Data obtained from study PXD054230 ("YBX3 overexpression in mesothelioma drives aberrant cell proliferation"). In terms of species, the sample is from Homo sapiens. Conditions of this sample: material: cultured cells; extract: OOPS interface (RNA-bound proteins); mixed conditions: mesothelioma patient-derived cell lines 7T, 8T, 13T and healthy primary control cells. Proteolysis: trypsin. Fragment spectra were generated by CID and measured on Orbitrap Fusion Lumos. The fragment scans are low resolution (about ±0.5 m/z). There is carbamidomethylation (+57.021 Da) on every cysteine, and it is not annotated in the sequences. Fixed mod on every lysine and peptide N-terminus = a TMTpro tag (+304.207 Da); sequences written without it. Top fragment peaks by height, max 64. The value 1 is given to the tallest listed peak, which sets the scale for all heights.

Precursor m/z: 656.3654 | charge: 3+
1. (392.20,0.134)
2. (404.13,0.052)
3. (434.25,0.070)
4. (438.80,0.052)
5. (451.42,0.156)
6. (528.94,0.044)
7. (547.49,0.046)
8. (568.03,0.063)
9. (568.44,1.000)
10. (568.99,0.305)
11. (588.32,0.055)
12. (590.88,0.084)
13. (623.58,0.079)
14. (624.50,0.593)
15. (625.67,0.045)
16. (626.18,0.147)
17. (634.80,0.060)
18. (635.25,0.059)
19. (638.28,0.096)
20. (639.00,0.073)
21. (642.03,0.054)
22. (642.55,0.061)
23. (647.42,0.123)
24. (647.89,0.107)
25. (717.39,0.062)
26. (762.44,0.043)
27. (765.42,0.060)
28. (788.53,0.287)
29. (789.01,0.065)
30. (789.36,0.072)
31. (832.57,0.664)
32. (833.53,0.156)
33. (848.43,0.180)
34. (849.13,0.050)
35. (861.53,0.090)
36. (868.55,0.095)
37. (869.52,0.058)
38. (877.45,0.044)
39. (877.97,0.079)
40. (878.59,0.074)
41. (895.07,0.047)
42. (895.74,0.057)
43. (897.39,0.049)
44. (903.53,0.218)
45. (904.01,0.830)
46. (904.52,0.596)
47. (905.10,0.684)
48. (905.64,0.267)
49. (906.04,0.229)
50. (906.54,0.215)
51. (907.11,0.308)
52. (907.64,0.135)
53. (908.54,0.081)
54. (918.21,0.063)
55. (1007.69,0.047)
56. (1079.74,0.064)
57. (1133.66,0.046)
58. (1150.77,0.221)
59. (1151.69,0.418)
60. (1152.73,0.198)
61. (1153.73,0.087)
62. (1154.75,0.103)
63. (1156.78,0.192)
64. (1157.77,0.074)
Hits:
- SPVEDVCTAKPR 0.99
Mods: only the fixed ones | Chemical formula: C72[13C]14H145N19[15N]4O26S | Theoretical neutral mass: 1966.0803 Da | Precursor mass error: -3.0 ppm | Intensity explained: 25% | Bonds covered: 6 of 11 | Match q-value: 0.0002 | Protein's organism: Bos taurus | Neutral mass: 1966.074 Da | Order taken from the database: P2-V3, V6-C7, T8-K10, P11-R12
Peaks accounted for:
ion	m/z
y7^2+	568.44
b5	832.57
y11^2+	788.53
b10^2+	848.43
b5 isotope	833.53
y8^2+	626.18
b1	392.20
b4	717.39
b3	588.32
y5^2+	438.80